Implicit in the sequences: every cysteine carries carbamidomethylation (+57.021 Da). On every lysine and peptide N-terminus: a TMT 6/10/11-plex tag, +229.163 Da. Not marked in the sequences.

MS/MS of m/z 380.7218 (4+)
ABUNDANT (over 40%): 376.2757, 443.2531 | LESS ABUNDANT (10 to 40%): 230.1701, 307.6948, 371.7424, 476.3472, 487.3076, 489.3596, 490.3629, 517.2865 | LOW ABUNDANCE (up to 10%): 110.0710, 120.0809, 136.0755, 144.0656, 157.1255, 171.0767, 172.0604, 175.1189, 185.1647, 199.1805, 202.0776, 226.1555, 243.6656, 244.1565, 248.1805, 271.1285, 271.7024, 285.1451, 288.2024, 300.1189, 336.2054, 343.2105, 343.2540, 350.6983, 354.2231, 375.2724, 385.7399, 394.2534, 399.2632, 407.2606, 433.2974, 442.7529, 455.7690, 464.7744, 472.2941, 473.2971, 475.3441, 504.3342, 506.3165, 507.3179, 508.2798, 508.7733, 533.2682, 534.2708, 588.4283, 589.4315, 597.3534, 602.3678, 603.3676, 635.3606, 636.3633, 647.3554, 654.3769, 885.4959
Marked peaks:
230.17,cleaved tag
244.16,y_2-NH3 2+
307.69,b_3 2+
336.21,b_4 2+
376.28,y_1
385.74,b_5 2+
443.25,b_6 2+
487.31,y_2-NH3
504.33,y_2
508.77,b_7 2+
597.35,b_3-NH3
654.38,b_4-NH3
885.50,b_6
Call: RLN(deam)GVDMQK - 95%
Modifications: deamidation on N3
Elemental formula: C59[13C]8H116N16[15N]2O19S
Calculated monoisotopic mass: 1518.8594 Da
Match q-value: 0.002
Neutral mass: 1518.858 Da
Stretches of unproven order: R1-N3

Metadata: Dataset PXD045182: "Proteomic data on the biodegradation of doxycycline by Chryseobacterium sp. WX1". Species sampled: Chryseobacterium sp. P567. The sample: strain: WX1; material: cells; time: 24 h; medium: doxycycline degradation medium. Protease: trypsin. MS instrument: Orbitrap Exploris 480 | fragmentation: HCD.